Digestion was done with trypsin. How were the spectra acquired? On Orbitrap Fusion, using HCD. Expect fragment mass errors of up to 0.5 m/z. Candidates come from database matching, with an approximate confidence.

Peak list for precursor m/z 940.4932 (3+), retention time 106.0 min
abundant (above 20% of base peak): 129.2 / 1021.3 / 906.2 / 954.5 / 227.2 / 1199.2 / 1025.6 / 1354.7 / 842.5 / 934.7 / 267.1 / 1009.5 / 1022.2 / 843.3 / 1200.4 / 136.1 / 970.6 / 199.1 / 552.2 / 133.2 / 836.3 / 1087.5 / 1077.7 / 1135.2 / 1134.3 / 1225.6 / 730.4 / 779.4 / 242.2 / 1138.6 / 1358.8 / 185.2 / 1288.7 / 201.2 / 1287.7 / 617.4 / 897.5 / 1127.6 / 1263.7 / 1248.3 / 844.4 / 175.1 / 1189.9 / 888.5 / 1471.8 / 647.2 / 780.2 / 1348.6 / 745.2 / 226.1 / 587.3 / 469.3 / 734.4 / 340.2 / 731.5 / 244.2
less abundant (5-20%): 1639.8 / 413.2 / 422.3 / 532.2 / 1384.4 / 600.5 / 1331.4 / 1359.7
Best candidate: MYKENITEPEILASLDELIGRWAK, 99%
PTMs: none | Chemical formula: C127H203N31O39S | Error: +0.1 ppm | Explained intensity: 43% | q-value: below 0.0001 | Precursor neutral mass: 2818.458 Da | Residues the ladder does not order: M1-Y2, P9-I11, S14-L15, D16-E17, G20-K24
Explained peaks:
y5 617.4
y6 730.4
y7++ 422.3
y9 1087.5
y11 1287.7
y12 1358.8
y13 1471.8
y16++ 906.2
y17++ 970.6
y18++ 1021.3
y19++ 1077.7
y21++ 1199.2
y22+++ 842.5
b4 552.2
b6 779.4
b8 1009.5
b11 1348.6
y1-H2O 129.2
a2 267.1
prec-H2O+++ 934.7
Y immonium 136.1
y12 M+1 1359.7